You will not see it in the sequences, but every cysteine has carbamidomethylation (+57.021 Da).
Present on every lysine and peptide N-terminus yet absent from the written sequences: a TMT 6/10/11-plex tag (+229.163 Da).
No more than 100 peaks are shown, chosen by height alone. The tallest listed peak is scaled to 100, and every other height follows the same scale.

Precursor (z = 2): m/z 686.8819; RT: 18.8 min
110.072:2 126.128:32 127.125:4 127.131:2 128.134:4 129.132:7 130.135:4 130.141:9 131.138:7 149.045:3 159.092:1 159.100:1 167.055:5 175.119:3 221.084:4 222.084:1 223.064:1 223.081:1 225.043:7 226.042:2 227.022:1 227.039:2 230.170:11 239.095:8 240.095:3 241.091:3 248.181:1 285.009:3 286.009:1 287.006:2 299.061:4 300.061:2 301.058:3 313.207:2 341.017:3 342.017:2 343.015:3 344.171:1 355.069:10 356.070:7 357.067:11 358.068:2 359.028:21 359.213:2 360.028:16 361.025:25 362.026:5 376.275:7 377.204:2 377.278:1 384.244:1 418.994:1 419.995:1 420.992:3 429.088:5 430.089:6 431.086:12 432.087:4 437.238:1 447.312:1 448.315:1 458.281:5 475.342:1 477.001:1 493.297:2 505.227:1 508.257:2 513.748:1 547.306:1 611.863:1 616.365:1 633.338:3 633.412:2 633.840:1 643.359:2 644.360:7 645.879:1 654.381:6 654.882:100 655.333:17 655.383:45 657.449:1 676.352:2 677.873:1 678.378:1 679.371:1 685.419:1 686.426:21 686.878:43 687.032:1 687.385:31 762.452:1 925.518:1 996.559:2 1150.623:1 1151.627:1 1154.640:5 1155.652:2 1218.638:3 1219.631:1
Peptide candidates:
#1 M[+15.9949]AYEGTVK (confidence 90%)
Modifications: oxidation on M1; Molecular formula: C55[13C]8H103N11[15N]2O18S; Theoretical neutral mass: 1371.7474 Da; Mass error: +1.4 ppm; Share of listed intensity explained: 52%; Cleavages seen: 6 of 7; Species: Oceanidesulfovibrio marinus; Neutral mass: 1371.749 Da
Marked peaks:
tag reporter: 126.13
tag reporter: 127.13
tag reporter: 127.13
tag reporter: 128.13
tag reporter: 129.13
tag reporter: 130.14
tag reporter: 130.14
tag reporter: 131.14
intact tag: 230.17
y1: 376.28
b1: 377.20
y1 13C: 377.28
b2-CH4SO: 384.24
y2: 475.34
b3-CH4SO: 547.31
y4: 633.41
prec-CH4SO++: 654.88
prec-CH4SO++ 13C: 655.38
b4-CH4SO: 676.35
prec-H2O++: 677.87
prec-H2O++ 13C: 678.38
prec++: 686.88
prec++ 13C: 687.39
y5: 762.45
y6: 925.52
y7: 996.56

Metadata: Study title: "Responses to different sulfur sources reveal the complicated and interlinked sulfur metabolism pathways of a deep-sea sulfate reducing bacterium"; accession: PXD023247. The sample was sourced from Oceanidesulfovibrio marinus. Sample conditions: run type: fraction series; strain: CS1; material: cells. Protease for the digest: trypsin. Mass spectrometer Q Exactive Plus, fragmentation HCD.